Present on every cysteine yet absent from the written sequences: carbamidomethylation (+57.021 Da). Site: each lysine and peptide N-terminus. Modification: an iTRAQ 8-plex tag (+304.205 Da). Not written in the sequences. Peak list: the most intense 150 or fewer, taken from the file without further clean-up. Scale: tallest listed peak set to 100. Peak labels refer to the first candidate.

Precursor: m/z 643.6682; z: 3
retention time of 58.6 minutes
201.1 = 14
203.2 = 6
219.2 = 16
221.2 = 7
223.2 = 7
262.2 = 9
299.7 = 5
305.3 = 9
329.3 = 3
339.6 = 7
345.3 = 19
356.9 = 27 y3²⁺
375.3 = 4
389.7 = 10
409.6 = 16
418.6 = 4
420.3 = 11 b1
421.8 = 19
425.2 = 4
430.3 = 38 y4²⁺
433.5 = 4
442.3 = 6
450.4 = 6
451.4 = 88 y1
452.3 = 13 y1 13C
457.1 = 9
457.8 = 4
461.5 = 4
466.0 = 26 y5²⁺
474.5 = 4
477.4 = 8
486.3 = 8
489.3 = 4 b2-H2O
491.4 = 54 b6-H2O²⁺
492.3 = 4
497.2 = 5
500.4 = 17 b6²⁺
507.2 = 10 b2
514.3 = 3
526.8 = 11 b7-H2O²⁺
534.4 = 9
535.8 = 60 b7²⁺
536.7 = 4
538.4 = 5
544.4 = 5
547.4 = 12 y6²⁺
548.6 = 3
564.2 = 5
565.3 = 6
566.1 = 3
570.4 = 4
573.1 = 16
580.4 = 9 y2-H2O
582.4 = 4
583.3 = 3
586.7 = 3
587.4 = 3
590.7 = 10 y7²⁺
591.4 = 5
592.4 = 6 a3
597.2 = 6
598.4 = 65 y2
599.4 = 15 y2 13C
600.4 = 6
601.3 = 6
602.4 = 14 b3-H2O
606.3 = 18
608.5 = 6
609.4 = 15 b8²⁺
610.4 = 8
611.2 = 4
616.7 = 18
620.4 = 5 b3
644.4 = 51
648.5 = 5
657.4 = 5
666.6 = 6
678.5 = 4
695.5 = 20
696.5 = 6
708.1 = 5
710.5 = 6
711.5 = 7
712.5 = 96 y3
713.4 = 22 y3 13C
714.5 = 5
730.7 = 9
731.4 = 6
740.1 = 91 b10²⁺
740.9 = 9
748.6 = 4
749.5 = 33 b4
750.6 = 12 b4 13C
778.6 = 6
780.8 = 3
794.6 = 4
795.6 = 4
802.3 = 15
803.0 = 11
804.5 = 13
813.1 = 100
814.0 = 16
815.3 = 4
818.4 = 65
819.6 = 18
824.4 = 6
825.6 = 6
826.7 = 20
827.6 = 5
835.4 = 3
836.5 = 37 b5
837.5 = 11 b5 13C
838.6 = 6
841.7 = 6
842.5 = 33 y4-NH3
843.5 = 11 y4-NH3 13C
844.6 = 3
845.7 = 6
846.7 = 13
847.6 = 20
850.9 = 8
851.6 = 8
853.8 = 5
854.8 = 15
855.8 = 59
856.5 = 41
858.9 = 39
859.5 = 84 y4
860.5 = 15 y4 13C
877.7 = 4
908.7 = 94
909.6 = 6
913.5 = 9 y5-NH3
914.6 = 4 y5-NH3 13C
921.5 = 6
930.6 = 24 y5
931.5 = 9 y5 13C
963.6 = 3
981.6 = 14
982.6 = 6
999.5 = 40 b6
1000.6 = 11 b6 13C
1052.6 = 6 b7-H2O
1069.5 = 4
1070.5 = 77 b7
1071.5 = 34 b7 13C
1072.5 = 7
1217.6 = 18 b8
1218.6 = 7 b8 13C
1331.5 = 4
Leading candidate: N[+0.9840]SLESYAFNM[+15.9949]K
Match confidence: 98%
PTMs: deamidation on N1 and oxidation on M10
Formula: C71[13C]14H133N19[15N]2O27S
Theoretical neutral mass: 1927.9811 Da
Precursor mass error: +0.9 ppm
Cleavages seen: 10 of 10
Residues the ladder does not order: none

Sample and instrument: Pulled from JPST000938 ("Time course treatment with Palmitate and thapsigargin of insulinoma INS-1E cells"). Sample organism: Rattus rattus. Recorded for this sample: material: INS-1E insulinoma cells; strain: INS-1E. Protease: trypsin. MS instrument: LTQ Orbitrap Velos | fragmentation: CID. The fragment scans are low resolution (about ±0.5 m/z).